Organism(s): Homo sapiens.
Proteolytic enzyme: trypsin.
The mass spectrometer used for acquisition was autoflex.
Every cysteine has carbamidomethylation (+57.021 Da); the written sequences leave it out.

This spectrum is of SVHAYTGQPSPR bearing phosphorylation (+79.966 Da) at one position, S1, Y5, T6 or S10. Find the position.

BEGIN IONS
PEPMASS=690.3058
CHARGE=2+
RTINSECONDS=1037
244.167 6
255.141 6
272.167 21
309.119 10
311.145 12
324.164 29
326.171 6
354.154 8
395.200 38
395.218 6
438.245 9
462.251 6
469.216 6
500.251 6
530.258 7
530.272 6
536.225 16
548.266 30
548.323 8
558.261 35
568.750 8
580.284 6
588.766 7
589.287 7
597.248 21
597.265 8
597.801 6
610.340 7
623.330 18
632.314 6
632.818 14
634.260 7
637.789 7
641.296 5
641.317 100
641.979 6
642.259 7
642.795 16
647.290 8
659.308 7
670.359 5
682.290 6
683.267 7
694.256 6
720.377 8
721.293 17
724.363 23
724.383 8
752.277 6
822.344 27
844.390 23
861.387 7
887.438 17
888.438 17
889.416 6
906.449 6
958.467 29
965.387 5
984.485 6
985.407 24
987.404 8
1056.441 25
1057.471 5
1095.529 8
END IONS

The modified residue is S10: SVHAYTGQPS[+79.9663]PR. The site that agrees with b(6) at 659.308, y(6) at 721.293 and b(8) at 844.390 is S10 and not T6. Agreement with b(5) at 558.261, y(7) at 822.344 and b(8) at 844.390 is found for S10 but not for Y5. For b(3) at 324.164, b(4) at 395.200 and b(5) at 558.261, S10 gives a match and placement on S1 gives none.

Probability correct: 0.99
Fragment assignments:
255.141  y(2)-NH3
272.167  y(2)
324.164  b(3)
395.200  b(4)
438.245  y(4)-H3PO4
548.266  y(10)-H3PO4++
558.261  b(5)
597.248  y(10)++
597.801  y(11)-H3PO4++
637.789  y(11)-H2O++
641.296  b(6)-H2O
641.317  parent-H3PO4++
659.308  b(6)
721.293  y(6)
724.363  y(7)-H3PO4
822.344  y(7)
844.390  b(8)
887.438  y(8)-H3PO4
888.438  y(8)-H3PO4 M+1
958.467  y(9)-H3PO4
985.407  y(8)
1056.441  y(9)
1095.529  y(10)-H3PO4